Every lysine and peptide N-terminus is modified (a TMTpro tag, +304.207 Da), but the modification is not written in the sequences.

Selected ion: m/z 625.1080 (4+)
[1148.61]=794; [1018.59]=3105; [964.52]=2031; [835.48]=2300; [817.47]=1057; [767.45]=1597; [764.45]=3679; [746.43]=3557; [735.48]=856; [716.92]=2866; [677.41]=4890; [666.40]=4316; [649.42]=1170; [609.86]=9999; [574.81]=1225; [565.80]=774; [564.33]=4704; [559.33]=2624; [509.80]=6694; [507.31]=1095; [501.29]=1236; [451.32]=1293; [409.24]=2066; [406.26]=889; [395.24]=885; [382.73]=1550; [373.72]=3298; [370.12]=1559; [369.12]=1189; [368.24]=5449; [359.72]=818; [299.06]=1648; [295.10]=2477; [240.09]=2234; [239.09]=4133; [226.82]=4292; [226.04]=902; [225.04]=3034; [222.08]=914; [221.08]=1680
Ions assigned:
451.32,y_1 +K
735.48,y_3 +QR
368.24,y_3 2+
1018.59,y_6 +PAD
509.80,y_6 2+
559.33,y_7 2+ +V
609.86,y_8 2+ +T
666.40,y_9 2+ +I
716.92,y_10 2+ +T
767.45,y_11 2+ +T
406.26,b_1 +T
507.31,b_2 +T
564.33,b_3 +G
677.41,b_4 +L
764.45,b_5 +S
835.48,b_6 +A
964.52,b_7 +E
501.29,y_6-NH3 2+
746.43,b_5-H2O
817.47,b_6-H2O
1148.61,b_9-H2O
649.42,a_4
Best candidate: TTGLSAETTITVPADQRK
Probability: 99%
Formula: C95[13C]14H187N25[15N]4O36; Calculated mass: 2496.4045 Da; Precursor mass error: -0.6 ppm; Intensity explained: 66%; Bond coverage: 14 of 17; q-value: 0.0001; Protein match: Pkn protein (pkn, Q6MIK7); Taxon: Bdellovibrio bacteriovorus; Observed mass: 2496.403 Da

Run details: Taxonomy: Bdellovibrio bacteriovorus HD100. Sample details: strain: HD100 and K-12 MG1655; material: cell pellet; genotype: wild type; medium: Ca/HEPES buffer. The protease used was trypsin. Spectra from Orbitrap Fusion Lumos.